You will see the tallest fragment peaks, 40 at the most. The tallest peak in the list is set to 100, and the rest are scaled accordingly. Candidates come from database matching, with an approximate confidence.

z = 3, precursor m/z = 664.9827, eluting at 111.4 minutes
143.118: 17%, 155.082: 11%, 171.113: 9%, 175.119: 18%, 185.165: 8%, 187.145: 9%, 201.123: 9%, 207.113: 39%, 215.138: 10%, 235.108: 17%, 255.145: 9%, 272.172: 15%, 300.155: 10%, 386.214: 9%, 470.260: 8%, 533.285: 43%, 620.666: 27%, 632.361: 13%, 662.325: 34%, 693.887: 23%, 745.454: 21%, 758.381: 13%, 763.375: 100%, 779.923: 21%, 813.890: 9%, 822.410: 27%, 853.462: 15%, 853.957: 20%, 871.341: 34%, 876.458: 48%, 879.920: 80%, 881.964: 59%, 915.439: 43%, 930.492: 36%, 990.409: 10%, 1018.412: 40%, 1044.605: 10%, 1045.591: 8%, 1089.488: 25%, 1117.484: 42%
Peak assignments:
y1+: 175.119
int(IT-CO): 187.145
a2+: 207.113
int(IT): 215.138
b2+: 235.108
y2-NH3+: 255.145
y2+: 272.172
y3+: 386.214
y4+: 533.285
y5+: 662.325
y12++: 758.381
y6+: 763.375
y13-NH3++: 813.890
y13++: 822.410
b7+: 871.341
y7+: 876.458
y14++: 879.920
y15++: 915.439
b8+: 1018.412
a9+: 1089.488
b9+: 1117.484
Assignment: YADQEIEFVITEFNPR and a sodium ion in place of a proton (+21.982 Da), position not fixed by the fragments
Estimated probability: 0.90

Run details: Proteins were digested with trypsin.